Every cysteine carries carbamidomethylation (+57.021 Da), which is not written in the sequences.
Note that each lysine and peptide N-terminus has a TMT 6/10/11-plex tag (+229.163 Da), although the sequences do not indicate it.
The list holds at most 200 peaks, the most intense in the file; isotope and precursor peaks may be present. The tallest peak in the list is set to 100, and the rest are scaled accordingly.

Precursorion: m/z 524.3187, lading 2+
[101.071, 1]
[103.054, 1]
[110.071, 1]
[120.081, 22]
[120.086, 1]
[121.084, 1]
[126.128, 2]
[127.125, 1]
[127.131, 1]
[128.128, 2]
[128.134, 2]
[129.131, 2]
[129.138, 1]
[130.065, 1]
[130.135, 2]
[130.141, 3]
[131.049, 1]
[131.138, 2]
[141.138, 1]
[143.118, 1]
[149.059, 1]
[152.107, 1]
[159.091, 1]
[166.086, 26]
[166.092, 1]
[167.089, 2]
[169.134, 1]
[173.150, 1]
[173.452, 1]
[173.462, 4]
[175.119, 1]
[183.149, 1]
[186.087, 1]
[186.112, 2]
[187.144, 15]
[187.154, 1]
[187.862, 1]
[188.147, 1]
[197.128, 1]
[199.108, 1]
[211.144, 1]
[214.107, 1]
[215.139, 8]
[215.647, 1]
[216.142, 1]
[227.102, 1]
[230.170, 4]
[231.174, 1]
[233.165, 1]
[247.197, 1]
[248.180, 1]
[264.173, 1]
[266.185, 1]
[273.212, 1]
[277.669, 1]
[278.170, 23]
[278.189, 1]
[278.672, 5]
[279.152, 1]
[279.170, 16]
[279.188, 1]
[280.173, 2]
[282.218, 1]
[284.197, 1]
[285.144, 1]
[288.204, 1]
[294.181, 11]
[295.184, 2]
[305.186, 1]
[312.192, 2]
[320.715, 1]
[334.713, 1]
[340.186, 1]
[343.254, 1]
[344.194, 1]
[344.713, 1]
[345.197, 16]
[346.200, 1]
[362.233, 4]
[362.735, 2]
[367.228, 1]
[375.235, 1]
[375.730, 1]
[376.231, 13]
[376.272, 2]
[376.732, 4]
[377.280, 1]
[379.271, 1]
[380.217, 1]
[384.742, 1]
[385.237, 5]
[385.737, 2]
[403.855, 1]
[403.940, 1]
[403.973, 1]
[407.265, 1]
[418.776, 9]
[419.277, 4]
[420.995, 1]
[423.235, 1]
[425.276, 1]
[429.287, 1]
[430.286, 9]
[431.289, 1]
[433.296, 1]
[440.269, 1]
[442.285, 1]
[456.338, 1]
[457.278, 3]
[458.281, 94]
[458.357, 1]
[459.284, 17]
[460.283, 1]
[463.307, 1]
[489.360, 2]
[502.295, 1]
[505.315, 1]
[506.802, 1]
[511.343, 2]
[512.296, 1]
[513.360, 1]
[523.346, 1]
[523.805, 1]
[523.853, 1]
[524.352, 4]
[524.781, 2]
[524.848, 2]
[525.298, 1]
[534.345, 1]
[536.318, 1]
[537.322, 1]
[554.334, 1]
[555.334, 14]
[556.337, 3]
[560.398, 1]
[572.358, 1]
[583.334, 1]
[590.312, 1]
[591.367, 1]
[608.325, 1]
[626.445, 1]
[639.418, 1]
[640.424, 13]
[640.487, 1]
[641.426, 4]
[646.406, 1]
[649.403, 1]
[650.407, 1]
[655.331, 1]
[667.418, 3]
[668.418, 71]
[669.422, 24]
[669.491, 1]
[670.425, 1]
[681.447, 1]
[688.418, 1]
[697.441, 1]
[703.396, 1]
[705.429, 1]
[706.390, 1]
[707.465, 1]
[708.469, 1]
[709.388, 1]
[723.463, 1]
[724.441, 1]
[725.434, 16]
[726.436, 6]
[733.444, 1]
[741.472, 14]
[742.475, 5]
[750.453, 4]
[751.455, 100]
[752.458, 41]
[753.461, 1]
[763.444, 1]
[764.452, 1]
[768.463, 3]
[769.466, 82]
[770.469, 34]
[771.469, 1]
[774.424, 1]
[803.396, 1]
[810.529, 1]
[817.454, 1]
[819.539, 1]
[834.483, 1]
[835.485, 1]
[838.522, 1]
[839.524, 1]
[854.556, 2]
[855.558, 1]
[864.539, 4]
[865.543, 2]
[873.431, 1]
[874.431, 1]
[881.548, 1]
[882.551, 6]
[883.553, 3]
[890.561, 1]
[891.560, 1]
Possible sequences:
#1 DLPLTLF, 0.99
Calculated mass: 1046.6215 Da
Error: +1.3 ppm
Explained intensity: 78%
Bonds covered: 6 of 6
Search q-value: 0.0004
Source protein: Ribokinase (RBKS, Q9H477)
Protein positions: 316-322
Organism: Homo sapiens
Order not fixed by the main ion series: none
Fragment assignments: 120.081 imm(F), 121.084 imm(F) iso1, 126.128 reporter, 127.125 reporter, 127.131 reporter, 128.128 reporter, 128.134 reporter, 129.131 reporter, 129.138 reporter, 130.135 reporter, 130.141 reporter, 131.138 reporter, 166.086 y1, 167.089 y1 iso1, 183.149 internal LP-CO, 187.144 internal LT-CO, 188.147 internal LT-CO iso1, 197.128 internal LT-H2O, 211.144 internal LP, 215.139 internal LT, 216.142 internal LT iso1, 230.170 intact tag, 231.174 intact tag iso1, 279.170 y2, 280.173 y2 iso1, 294.181 internal PLT-H2O, 295.184 internal PLT-H2O iso1, 312.192 internal PLT, 345.197 b1, 346.200 b1 iso1, 380.217 y3, 425.276 internal LPLT, 430.286 a2, 431.289 a2 iso1, 440.269 b2-H2O, 458.281 b2, 459.284 b2 iso1, 460.283 b2 iso2, 555.334 b3, 556.337 b3 iso1, 640.424 a4, 641.426 a4 iso1, 668.418 b4, 669.422 b4 iso1, 670.425 b4 iso2, 741.472 a5, 742.475 a5 iso1, 751.455 b5-H2O, 752.458 b5-H2O iso1, 753.461 b5-H2O iso2, 769.466 b5, 770.469 b5 iso1, 771.469 b5 iso2, 854.556 a6, 855.558 a6 iso1, 864.539 b6-H2O, 865.543 b6-H2O iso1, 882.551 b6, 883.553 b6 iso1

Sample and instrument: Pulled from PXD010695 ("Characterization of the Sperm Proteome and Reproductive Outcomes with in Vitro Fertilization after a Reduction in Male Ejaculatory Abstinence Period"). In terms of species, the sample is from Homo sapiens. The sample: material: sperm from semen; clinical group: normal. Proteins were subjected to digestion with trypsin. These are HCD spectra acquired on Orbitrap Fusion.